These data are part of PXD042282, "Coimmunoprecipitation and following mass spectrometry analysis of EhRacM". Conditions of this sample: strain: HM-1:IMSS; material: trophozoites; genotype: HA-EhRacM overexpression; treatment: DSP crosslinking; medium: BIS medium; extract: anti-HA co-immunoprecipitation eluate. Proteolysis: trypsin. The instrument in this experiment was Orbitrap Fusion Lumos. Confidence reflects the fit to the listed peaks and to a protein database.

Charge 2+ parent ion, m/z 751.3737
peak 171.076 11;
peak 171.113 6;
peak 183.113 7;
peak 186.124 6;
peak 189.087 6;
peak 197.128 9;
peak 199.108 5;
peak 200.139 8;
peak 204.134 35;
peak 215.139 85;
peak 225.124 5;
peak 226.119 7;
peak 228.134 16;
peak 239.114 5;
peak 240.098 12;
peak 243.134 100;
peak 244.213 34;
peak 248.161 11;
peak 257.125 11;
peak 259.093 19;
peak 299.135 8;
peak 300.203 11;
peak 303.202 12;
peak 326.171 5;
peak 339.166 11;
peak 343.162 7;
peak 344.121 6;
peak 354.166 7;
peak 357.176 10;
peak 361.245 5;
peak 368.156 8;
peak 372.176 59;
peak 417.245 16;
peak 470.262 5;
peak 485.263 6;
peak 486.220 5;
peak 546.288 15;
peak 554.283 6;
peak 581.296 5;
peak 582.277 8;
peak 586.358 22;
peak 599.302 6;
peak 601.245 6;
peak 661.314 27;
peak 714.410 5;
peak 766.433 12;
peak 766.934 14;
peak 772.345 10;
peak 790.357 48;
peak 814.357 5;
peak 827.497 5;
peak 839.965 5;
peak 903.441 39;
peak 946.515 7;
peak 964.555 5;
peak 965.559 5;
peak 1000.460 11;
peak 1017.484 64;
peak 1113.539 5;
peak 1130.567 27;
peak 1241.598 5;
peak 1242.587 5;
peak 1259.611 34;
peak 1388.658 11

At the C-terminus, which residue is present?
The residue is lysine (K).

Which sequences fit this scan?
IEELNLEDENVGK
Confidence in the match: firm, 99%

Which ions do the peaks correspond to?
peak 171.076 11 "unknown";
peak 171.113 6 "unknown";
peak 183.113 7 "unknown";
peak 186.124 6 "y2-H2O+";
peak 189.087 6 "unknown";
peak 197.128 9 "unknown";
peak 199.108 5 "unknown";
peak 200.139 8 "int(LN-CO)";
peak 204.134 35 "y2+";
peak 215.139 85 "a2+";
peak 225.124 5 "b2-H2O+";
peak 226.119 7 "unknown";
peak 228.134 16 "int(LN)";
peak 239.114 5 "unknown";
peak 240.098 12 "unknown";
peak 243.134 100 "b2+";
peak 244.213 34 "unknown";
peak 248.161 11 "unknown";
peak 257.125 11 "unknown";
peak 259.093 19 "int(EE)";
peak 299.135 8 "unknown";
peak 300.203 11 "unknown";
peak 303.202 12 "y3+";
peak 326.171 5 "unknown";
peak 339.166 11 "int(ELN-H2O)";
peak 343.162 7 "int(ENV)";
peak 344.121 6 "unknown";
peak 354.166 7 "b3-H2O+";
peak 357.176 10 "int(ELN)";
peak 361.245 5 "unknown";
peak 368.156 8 "unknown";
peak 372.176 59 "b3+";
peak 417.245 16 "y4+";
peak 470.262 5 "int(ELNL)";
peak 485.263 6 "b4+";
peak 486.220 5 "int(EELN)";
peak 546.288 15 "y5+";
peak 554.283 6 "unknown";
peak 581.296 5 "b5-H2O+";
peak 582.277 8 "b5-NH3+";
peak 586.358 22 "unknown";
peak 599.302 6 "b5+";
peak 601.245 6 "unknown";
peak 661.314 27 "y6+";
peak 714.410 5 "unknown";
peak 766.433 12 "unknown";
peak 766.934 14 "unknown";
peak 772.345 10 "y7-H2O+";
peak 790.357 48 "y7+";
peak 814.357 5 "unknown";
peak 827.497 5 "unknown";
peak 839.965 5 "unknown";
peak 903.441 39 "y8+";
peak 946.515 7 "unknown";
peak 964.555 5 "unknown";
peak 965.559 5 "unknown";
peak 1000.460 11 "y9-NH3+";
peak 1017.484 64 "y9+";
peak 1113.539 5 "y10-NH3+";
peak 1130.567 27 "y10+";
peak 1241.598 5 "y11-H2O+";
peak 1242.587 5 "y11-NH3+";
peak 1259.611 34 "y11+";
peak 1388.658 11 "y12+"
Apparently also in the isolation window: STQQQFPTIQQHIQPQITK, 3+, precursor 751.07. Ions: b2+ (189.087) | y2+ (248.161) | y3+ (361.245) | y5+ (586.358) | y6+ (714.410) | y7+ (827.497) | y8+ (964.555)